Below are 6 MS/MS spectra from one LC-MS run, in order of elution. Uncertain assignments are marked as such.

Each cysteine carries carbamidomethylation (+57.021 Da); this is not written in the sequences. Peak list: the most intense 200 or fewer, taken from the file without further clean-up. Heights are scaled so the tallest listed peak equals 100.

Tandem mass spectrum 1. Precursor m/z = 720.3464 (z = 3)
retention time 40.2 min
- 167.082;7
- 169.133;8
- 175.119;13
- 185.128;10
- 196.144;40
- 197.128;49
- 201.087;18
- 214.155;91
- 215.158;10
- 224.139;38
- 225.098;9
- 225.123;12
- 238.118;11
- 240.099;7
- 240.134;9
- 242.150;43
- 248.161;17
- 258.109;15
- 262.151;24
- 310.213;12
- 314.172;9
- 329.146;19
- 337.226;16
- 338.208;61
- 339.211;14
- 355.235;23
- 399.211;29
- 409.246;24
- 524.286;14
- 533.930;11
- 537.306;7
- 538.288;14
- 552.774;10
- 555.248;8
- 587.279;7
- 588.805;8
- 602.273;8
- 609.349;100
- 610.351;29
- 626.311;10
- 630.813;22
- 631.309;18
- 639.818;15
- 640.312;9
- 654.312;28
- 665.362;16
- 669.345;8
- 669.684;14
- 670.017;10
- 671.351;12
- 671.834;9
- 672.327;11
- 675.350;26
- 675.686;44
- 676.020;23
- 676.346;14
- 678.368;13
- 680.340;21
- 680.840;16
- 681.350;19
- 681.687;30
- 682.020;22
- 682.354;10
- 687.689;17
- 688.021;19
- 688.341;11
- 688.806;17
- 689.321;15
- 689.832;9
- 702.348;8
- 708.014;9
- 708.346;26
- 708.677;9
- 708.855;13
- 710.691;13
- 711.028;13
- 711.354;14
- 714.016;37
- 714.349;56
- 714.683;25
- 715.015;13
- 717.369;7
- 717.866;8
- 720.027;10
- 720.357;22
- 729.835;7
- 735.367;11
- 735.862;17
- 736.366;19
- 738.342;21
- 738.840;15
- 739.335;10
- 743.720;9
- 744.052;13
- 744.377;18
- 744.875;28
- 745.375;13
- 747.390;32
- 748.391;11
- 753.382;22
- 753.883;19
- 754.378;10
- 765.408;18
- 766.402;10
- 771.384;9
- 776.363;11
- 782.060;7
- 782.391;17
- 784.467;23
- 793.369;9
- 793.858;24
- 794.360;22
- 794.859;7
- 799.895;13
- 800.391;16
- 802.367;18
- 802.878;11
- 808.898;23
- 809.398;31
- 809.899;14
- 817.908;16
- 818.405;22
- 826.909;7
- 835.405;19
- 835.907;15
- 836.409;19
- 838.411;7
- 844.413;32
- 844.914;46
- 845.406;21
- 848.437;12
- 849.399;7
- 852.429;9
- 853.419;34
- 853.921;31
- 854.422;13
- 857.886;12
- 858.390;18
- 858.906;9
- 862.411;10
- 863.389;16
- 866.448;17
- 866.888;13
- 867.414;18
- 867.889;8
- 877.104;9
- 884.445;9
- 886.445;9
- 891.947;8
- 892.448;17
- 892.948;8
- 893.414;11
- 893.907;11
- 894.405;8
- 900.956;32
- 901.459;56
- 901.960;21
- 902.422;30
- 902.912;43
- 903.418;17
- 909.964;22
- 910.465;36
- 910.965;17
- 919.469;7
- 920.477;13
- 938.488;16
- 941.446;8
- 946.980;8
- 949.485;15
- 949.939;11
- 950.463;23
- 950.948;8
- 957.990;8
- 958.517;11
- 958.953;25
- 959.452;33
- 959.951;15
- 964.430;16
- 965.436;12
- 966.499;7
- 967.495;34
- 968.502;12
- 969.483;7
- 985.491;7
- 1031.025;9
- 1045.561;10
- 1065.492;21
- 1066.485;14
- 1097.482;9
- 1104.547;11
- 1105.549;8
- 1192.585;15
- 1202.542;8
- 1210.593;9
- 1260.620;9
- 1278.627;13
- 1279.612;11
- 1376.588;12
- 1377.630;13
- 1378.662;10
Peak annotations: 175.119 = y1, 185.128 = internal-LA, 201.087 = internal-AE, 214.155 = a2, 215.158 = a2 iso1, 224.139 = b2-H2O, 225.098 = internal-SH, 225.123 = b2-NH3, 240.099 = internal-EQ-H2O, 242.150 = b2, 258.109 = internal-EQ, 262.151 = y2, 314.172 = internal-LAE, 329.146 = internal-AEQ, 337.226 = b3-H2O, 338.208 = b3-NH3, 339.211 = b3-NH3 iso1, 355.235 = b3, 399.211 = y3, 409.246 = b4-NH3, 537.306 = b5-H2O, 538.288 = b5-NH3, 552.774 = y10-H3PO4^2, 588.805 = b11-H2O^2, 609.349 = y5, 610.351 = y5 iso1, 639.818 = b12-NH3^2, 665.362 = b6-H2O, 678.368 = y6-H3PO4, 688.806 = y12^2, 714.016 = parent-H2O^3, 714.349 = parent-NH3^3, 714.683 = parent-NH3^3 iso1, 715.015 = parent-NH3^3 iso2, 729.835 = y13-NH3^2, 738.342 = y13^2, 738.840 = y13^2 iso1, 739.335 = y13^2 iso2, 753.382 = y14-H3PO4^2, 753.883 = y14-H3PO4^2 iso1, 765.408 = b7-NH3, 776.363 = y6, 793.369 = y14-H2O^2, 793.858 = y14-NH3^2, 794.360 = y14-NH3^2 iso1, 794.859 = y14-NH3^2 iso2, 802.367 = y14^2, 817.908 = y15-H3PO4^2, 818.405 = y15-H3PO4^2 iso1, 853.419 = y16-H3PO4^2, 853.921 = y16-H3PO4^2 iso1, 854.422 = y16-H3PO4^2 iso2, 857.886 = y15-H2O^2, 858.390 = y15-NH3^2, 863.389 = y7, 866.448 = y8-H3PO4, 866.888 = y15^2, 893.414 = y16-H2O^2, 902.422 = y16^2, 909.964 = y17-H3PO4^2, 910.465 = y17-H3PO4^2 iso1, 910.965 = y17-H3PO4^2 iso2, 938.488 = b9-H2O, 949.939 = y17-H2O^2, 958.953 = y17^2, 959.452 = y17^2 iso1, 959.951 = y17^2 iso2, 964.430 = y8, 965.436 = y8 iso1, 966.499 = y18-H3PO4^2, 967.495 = y9-H3PO4, 968.502 = y9-H3PO4 iso1, 1065.492 = y9, 1104.547 = y10-H3PO4, 1105.549 = y10-H3PO4 iso1, 1202.542 = y10, 1278.627 = b12-NH3, 1376.588 = y12
Top candidate: QLLAEQVSSHTTSS[Phospho]PLHSR at M+1 (confident)
Monoisotopic mass: 2157.0216 Da
Bonds covered: 15 of 18

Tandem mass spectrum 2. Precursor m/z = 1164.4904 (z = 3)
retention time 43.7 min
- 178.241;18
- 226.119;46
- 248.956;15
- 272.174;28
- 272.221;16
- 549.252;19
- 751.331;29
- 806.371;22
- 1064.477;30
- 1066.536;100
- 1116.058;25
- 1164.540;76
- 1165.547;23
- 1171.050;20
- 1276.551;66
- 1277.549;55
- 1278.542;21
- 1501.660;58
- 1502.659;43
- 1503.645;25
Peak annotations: 226.119 = internal-QP, 549.252 = y5, 751.331 = y14^2, 806.371 = y15-H2O^2, 1064.477 = y10, 1276.551 = y12, 1277.549 = y12 iso1, 1278.542 = y12 iso2, 1501.660 = y14, 1502.659 = y14 iso1
Top candidate: LQGEHS[Phospho]QNGEEEEAEIQPQPDGEESISDAEK at M+2 (possible); else LQGEHS[Phospho]QN[Deamidated]GEEEEAEIQPQPDGEESISDAEK at M+1 (unlikely)
A deamidated peptide is hard to tell from a heavier isotope of the unmodified one.

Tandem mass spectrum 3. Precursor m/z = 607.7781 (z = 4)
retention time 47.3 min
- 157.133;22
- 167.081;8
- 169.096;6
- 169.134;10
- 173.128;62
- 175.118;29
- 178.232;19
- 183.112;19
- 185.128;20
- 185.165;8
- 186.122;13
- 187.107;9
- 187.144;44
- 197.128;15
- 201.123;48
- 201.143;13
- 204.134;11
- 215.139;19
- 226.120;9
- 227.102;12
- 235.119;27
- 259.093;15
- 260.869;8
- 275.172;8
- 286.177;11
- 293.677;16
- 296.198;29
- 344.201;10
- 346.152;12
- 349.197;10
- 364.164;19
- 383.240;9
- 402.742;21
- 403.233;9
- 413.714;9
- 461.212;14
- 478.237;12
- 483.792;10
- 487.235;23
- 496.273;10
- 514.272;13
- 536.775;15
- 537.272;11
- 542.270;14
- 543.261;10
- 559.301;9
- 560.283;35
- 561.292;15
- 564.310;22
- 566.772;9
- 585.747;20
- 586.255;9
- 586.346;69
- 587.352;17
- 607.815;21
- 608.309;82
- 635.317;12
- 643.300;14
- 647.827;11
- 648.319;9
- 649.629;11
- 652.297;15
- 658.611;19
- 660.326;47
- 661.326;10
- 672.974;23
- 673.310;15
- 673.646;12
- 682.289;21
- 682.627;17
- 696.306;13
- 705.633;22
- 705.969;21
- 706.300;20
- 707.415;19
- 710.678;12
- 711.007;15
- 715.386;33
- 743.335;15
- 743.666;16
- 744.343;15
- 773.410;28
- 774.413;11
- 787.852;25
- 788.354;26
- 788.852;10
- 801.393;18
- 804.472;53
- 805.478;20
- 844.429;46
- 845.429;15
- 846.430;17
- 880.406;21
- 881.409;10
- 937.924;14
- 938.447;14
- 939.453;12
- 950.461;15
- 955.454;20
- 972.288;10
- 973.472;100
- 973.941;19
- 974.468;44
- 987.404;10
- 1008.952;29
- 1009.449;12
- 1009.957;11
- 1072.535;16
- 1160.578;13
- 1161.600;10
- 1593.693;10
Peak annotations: 157.133 = internal-LA-CO, 169.096 = internal-SV-H2O, 173.128 = a2, 175.118 = y1, 183.112 = b2-H2O, 185.128 = internal-LA, 186.122 = internal-GK, 187.107 = internal-SV, 187.144 = internal-TL-CO, 197.128 = internal-TL-H2O, 201.123 = b2, 215.139 = internal-TL, 227.102 = internal-EP, 259.093 = internal-EE, 286.177 = internal-TLA, 293.677 = y4^2, 296.198 = b3-H2O, 413.714 = y6-H2O^2, 478.237 = y7-H2O^2, 487.235 = y7^2, 536.775 = y8^2, 537.272 = y8^2 iso1, 586.346 = y4, 587.352 = y4 iso1, 705.633 = y18^3, 705.969 = y18^3 iso1, 706.300 = y18^3 iso2, 715.386 = y5, 787.852 = y13-H3PO4^2, 788.354 = y13-H3PO4^2 iso1, 788.852 = y13-H3PO4^2 iso2, 844.429 = y6, 845.429 = y6 iso1, 880.406 = y15-H3PO4^2, 937.924 = y16-H3PO4^2, 955.454 = y7-H2O, 973.472 = y7, 974.468 = y7 iso1, 1008.952 = y18-H3PO4^2, 1009.449 = y18-H3PO4^2 iso1, 1009.957 = y18-H3PO4^2 iso2, 1072.535 = y8
Top candidate: VTLAAN[Deamidated]GKS[Phospho]ADCSVEEEPWKR (probable)
Monoisotopic mass: 2427.0778 Da
Precursor mass error: +2.3 ppm
Bonds covered: 8 of 20

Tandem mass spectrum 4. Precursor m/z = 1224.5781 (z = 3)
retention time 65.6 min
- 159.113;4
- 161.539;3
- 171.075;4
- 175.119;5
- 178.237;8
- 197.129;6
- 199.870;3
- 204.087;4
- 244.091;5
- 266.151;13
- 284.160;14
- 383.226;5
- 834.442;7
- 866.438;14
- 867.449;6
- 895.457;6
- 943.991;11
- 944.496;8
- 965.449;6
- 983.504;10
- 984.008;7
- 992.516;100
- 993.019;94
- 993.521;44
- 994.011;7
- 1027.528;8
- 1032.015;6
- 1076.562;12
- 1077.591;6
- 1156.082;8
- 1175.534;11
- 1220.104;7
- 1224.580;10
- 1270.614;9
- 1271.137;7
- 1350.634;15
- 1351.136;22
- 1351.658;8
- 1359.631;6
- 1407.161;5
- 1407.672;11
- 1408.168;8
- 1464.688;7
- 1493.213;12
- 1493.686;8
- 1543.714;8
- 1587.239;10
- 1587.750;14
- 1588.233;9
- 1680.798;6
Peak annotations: 175.119 = y1, 197.129 = b2-H2O, 284.160 = b3-H2O, 383.226 = b4-H2O, 866.438 = y7, 867.449 = y7 iso1, 895.457 = y15^2, 943.991 = y16^2, 944.496 = y16^2 iso1, 983.504 = y17-H2O^2, 984.008 = y17-H2O^2 iso1, 992.516 = y17^2, 993.019 = y17^2 iso1, 993.521 = y17^2 iso2, 1076.562 = y9, 1220.104 = y21-H3PO4^2, 1270.614 = y22-H3PO4^2, 1350.634 = y23-H3PO4^2, 1351.136 = y23-H3PO4^2 iso1, 1407.161 = y24-H3PO4^2, 1407.672 = y24-H3PO4^2 iso1, 1408.168 = y24-H3PO4^2 iso2, 1493.686 = b27-NH3^2
Top candidate: ITSVSTGNLCTEEQS[Phospho]PPPRPEAYPIPTQTYTR at M+1 (probable)
Monoisotopic mass: 3669.7022 Da
Bonds covered: 6 of 31

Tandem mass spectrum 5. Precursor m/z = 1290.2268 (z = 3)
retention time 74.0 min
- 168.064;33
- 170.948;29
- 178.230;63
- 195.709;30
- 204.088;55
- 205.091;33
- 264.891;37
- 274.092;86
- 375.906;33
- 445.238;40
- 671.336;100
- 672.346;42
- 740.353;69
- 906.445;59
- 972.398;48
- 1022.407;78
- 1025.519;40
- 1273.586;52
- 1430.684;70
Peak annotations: 445.238 = y5, 671.336 = y7, 740.353 = y8-H3PO4, 1022.407 = y10, 1430.684 = b13
Top candidate: LGCGVELIKDTEDPDDEGEGEDGLSITPSS[Phospho]PEGGSPK at M+2 (possible)

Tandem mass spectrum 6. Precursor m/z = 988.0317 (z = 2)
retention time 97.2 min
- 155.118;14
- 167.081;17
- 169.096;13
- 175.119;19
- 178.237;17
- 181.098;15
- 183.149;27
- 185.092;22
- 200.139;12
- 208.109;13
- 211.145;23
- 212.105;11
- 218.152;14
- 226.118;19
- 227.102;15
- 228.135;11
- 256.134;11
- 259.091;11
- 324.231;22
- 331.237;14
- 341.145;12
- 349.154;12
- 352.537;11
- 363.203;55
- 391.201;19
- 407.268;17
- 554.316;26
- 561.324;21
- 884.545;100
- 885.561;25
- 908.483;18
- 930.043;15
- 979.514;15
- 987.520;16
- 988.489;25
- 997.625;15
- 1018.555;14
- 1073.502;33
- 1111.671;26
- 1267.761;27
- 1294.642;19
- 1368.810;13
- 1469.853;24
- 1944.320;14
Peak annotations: 200.139 = y2-H2O, 208.109 = b2-H2O, 218.152 = y2, 226.118 = b2, 324.231 = internal-IPI, 331.237 = y3, 554.316 = internal-PIITE, 561.324 = y5, 884.545 = y8, 979.514 = parent-NH3^2, 997.625 = y9, 1073.502 = b10-H2O, 1111.671 = y10, 1267.761 = y12, 1368.810 = y13, 1469.853 = y14
Top candidate: QPS[Phospho]ITTGVNIPIITELAK (probable)
Monoisotopic mass: 1974.0439 Da
Precursor mass error: +2.5 ppm
Bonds covered: 10 of 17

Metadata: Derived from Mus musculus. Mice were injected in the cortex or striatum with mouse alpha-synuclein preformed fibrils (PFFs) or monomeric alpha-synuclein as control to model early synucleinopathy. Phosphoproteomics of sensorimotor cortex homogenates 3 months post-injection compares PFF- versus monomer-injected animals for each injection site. Cortex homogenized in ammonium bicarbonate with inhibitors, acetone precipitated, reduced/alkylated (iodoethanol), barocycler trypsin digestion, C18 desalting, PolyMAC phosphopeptide enrichment; nanoLC C18 160-min gradient, Orbitrap Fusion Lumos DDA HCD. The sample: strain: C57; material: sensorimotor cortex homogenate; treatment: alpha-synuclein preformed fibrils; time: 3 months post-injection; extract: phosphopeptide enrichment (PolyMAC). enzyme=trypsin. Instrument and fragmentation method: Orbitrap Fusion Lumos, HCD.